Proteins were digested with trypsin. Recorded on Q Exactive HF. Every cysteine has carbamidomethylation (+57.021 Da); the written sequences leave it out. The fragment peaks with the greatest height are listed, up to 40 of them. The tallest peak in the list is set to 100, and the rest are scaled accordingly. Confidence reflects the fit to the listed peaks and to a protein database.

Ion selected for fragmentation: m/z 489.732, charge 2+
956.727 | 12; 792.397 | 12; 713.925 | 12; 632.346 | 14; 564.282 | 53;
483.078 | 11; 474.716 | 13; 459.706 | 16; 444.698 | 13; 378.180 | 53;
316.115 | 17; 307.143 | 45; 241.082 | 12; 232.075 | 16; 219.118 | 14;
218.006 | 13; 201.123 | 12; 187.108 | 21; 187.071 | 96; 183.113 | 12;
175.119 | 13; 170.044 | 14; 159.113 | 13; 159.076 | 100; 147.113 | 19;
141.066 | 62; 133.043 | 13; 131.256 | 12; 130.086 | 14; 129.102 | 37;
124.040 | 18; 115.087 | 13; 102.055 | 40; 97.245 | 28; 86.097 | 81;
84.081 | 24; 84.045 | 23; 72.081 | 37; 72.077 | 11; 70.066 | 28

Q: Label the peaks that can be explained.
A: 147.11 = y(1), 307.14 = y(2), 378.18 = y(3), 564.28 = y(5), 792.40 = y(7), 187.07 = b(2), 316.12 = b(3), 129.10 = y(1)-H2O, 130.09 = y(1)-NH3, 159.08 = a(2), 159.11 = internal VS-CO, 187.11 = internal VS, 232.08 = internal AC, 72.08 = imm(V), 84.05 = imm(E-H2O), 84.08 = imm(K-NH3), 102.06 = imm(E), 133.04 = imm(C(cam))

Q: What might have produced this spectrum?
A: GEEVSVACK, probability 99%

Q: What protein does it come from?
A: Alpha-2-HS-glycoprotein (Ahsg, P24090, Rattus norvegicus), residues 240 to 248.